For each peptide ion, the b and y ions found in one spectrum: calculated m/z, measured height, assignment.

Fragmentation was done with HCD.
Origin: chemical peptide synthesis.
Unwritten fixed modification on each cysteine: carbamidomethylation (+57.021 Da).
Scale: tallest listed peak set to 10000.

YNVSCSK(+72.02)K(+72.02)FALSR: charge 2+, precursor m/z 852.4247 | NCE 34
    175.119; 10000 y1
    262.151; 1512 y2
    278.114; 8389 b2
    446.272; 1770 y4
    593.341; 3467 y5
    793.457; 1879 y6
    993.573; 1222 y7
    1080.605; 3992 y8

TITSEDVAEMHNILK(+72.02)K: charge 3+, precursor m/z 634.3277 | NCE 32
    147.113; 5029 y1
    215.139; 10000 b2
    316.187; 1384 b3
    347.229; 6099 y2
    412.753; 191 y6^2
    460.313; 1844 y3
    478.273; 845 y7^2
    542.795; 72 y8^2
    573.397; 684 y4
    578.313; 2981 y9^2
    627.847; 2295 y10^2
    685.361; 2134 y11^2
    687.440; 1816 y5
    749.882; 2101 y12^2
    793.398; 3374 y13^2
    824.499; 4370 y6
    843.922; 6201 y14^2
    955.539; 1981 y7
    1084.582; 2401 y8
    1155.619; 4749 y9
    1254.688; 356 y10
    1369.714; 630 y11
    1498.757; 53 y12

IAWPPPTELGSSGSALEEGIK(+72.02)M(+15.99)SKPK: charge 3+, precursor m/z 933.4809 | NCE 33
    147.113; 1531 y1
    185.128; 1571 b2
    244.166; 4639 y2
    371.208; 774 b3
    372.261; 740 y3
    459.293; 1127 y4
    460.268; 373 y7^2
    468.261; 1202 b4
    488.778; 1263 y8^2
    553.300; 1046 y9^2
    606.328; 1255 y5
    674.363; 844 y11^2
    806.444; 1776 y6
    825.424; 504 y15^2
    868.940; 735 y16^2
    897.451; 1365 y17^2
    919.528; 762 y7
    953.993; 862 y18^2
    976.550; 3105 y8
    1069.038; 646 y20^2
    1105.592; 3308 y9
    1117.565; 3635 y21^2
    1166.091; 10000 y22^2
    1214.617; 8149 y23^2
    1234.635; 2062 y10
    1347.719; 1165 y11
    1793.895; 471 y17

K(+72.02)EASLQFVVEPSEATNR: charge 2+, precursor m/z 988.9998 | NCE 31
    175.119; 6777 y1
    289.162; 10000 y2
    330.166; 4661 b2
    390.210; 260 y3
    401.203; 5376 b3
    488.235; 2186 b4
    537.795; 202 b9^2
    601.319; 1643 b5
    677.321; 110 y6
    729.378; 326 b6
    774.374; 8657 y7
    876.446; 1086 b7
    903.417; 4683 y8
    1002.485; 5342 y9
    1101.553; 3359 y10
    1248.622; 2815 y11
    1376.680; 1422 y12
    1489.765; 692 y13
    1576.797; 685 y14
    1647.834; 396 y15
    1688.838; 415 b15

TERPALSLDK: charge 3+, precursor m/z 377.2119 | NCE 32
    147.113; 3350 y1
    194.103; 148 b3^2
    231.632; 511 y4^2
    242.629; 75 b4^2
    262.140; 2737 y2
    278.148; 486 b5^2
    334.690; 90 b6^2
    375.224; 881 y3
    378.206; 10000 b7^2
    387.199; 408 b3
    434.748; 19 b8^2
    450.269; 1318 y8^2
    462.256; 3276 y4
    492.261; 153 b9^2
    514.790; 2417 y9^2
    555.289; 3047 b5
    575.340; 366 y5
    646.377; 213 y6
    668.373; 291 b6
    743.430; 168 y7
    755.405; 177 b7
    868.489; 29 b8

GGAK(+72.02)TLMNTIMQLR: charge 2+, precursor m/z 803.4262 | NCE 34
    175.119; 10000 y1
    186.087; 3616 b3
    416.262; 2274 y3
    761.434; 2461 y6
    875.477; 2759 y7
    1006.517; 2430 y8
    1059.550; 4377 b10
    1119.601; 4583 y9
    1220.649; 6362 y10

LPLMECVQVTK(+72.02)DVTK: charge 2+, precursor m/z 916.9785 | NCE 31
    147.113; 3196 y1
    211.144; 10000 b2
    248.160; 40 y2
    324.228; 2974 b3
    347.229; 272 y3
    455.269; 2242 b4
    462.256; 456 y4
    584.311; 1693 b5
    689.848; 180 y11^2
    763.420; 741 y6
    843.926; 991 b14^2

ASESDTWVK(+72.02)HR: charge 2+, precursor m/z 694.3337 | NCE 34
    159.076; 2588 b2
    175.119; 6206 y1
    288.119; 740 b3
    312.178; 5845 y2
    375.151; 533 b4
    399.224; 938 y5^2
    449.748; 1638 y6^2
    490.178; 385 b5
    507.262; 892 y7^2
    512.294; 10000 y3
    550.778; 2085 y8^2
    591.226; 911 b6
    611.362; 9761 y4
    615.299; 1010 y9^2
    658.815; 1688 y10^2
    777.305; 327 b7
    797.442; 8750 y5
    898.489; 8999 y6
    1013.516; 5962 y7
    1100.548; 8960 y8
    1229.591; 3335 y9

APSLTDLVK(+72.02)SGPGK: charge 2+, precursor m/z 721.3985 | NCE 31
    147.113; 10000 y1
    169.097; 8140 b2
    204.134; 1038 y2
    256.129; 6982 b3
    301.187; 5176 y3
    358.208; 4241 y4
    369.213; 2451 b4
    445.241; 7144 y5
    470.261; 925 b5
    593.838; 330 y11^2
    645.357; 4475 y6
    685.880; 5220 y13^2
    744.425; 4097 y7
    797.440; 1531 b8
    857.509; 3076 y8
    972.536; 5889 y9
    997.556; 990 b9
    1073.584; 9204 y10
    1141.610; 386 b11
    1186.668; 2021 y11
    1273.700; 4983 y12

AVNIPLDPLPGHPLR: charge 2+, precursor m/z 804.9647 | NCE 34
    171.113; 2407 b2
    175.119; 1710 y1
    285.156; 8276 b3
    288.203; 230 y2
    385.256; 887 y3
    398.240; 598 b4
    443.767; 186 y8^2
    522.315; 136 y4
    606.348; 616 y11^2
    676.389; 2166 y6
    886.526; 10000 y8
    1001.553; 1035 y9
    1211.690; 7295 y11
    1324.774; 189 y12

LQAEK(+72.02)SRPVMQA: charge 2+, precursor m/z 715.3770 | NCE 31
    218.114; 1411 y2
    242.150; 8335 b2
    313.187; 1793 b3
    349.154; 1426 y3
    442.230; 348 b4
    494.766; 91 y8^2
    541.304; 828 b9^2
    545.275; 679 y5
    642.346; 89 b5
    701.376; 776 y6
    729.378; 369 b6
    788.408; 1998 y7
    885.479; 1008 b7
    988.524; 2241 y8
    1081.600; 754 b9
    1117.567; 3113 y9
    1188.604; 10000 y10
    1212.641; 2382 b10

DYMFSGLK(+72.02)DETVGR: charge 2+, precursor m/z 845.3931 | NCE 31
    175.119; 3274 y1
    232.140; 2393 y2
    279.098; 10000 b2
    331.209; 956 y3
    410.138; 2449 b3
    432.257; 1060 y4
    523.777; 52 y9^2
    557.206; 966 b4
    561.299; 1893 y5
    567.293; 267 y10^2
    640.828; 110 y11^2
    644.238; 288 b5
    676.326; 2415 y6
    701.260; 80 b6
    814.344; 330 b7
    876.442; 4336 y7
    989.526; 1097 y8
    1014.460; 345 b8
    1046.548; 6182 y9
    1133.580; 5576 y10
    1280.648; 4001 y11
    1411.689; 725 y12

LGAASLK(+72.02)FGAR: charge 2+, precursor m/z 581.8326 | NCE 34
    171.113; 6011 b2
    175.119; 3577 y1
    242.150; 5439 b3
    246.156; 462 y2
    303.178; 1816 y3
    313.187; 499 b4
    325.685; 236 y5^2
    382.227; 360 y6^2
    400.219; 453 b5
    450.246; 4448 y4
    461.261; 340 y8^2
    513.303; 343 b6
    650.362; 6074 y5
    763.446; 4604 y6
    850.478; 10000 y7
    921.515; 6416 y8
    992.552; 2339 y9
    1049.574; 6475 y10

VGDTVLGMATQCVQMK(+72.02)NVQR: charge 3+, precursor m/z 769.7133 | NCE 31
    157.097; 1973 b2
    175.119; 4702 y1
    272.124; 1995 b3
    303.178; 3582 y2
    358.706; 384 y5^2
    373.172; 3174 b4
    402.246; 1608 y3
    424.226; 423 y6^2
    472.240; 2581 b5
    488.256; 453 y7^2
    516.289; 4434 y4
    537.790; 236 y8^2
    585.324; 1665 b6
    642.346; 1372 b7
    716.405; 5981 y5
    773.386; 801 b8
    844.423; 1010 b9
    847.445; 6221 y6
    861.908; 207 y14^2
    918.450; 61 y15^2
    945.471; 276 b10
    967.984; 120 y16^2
    975.504; 10000 y7
    1002.981; 34 b18^2
    1067.010; 50 b19^2
    1073.530; 271 b11
    1074.572; 2969 y8
    1332.629; 76 b13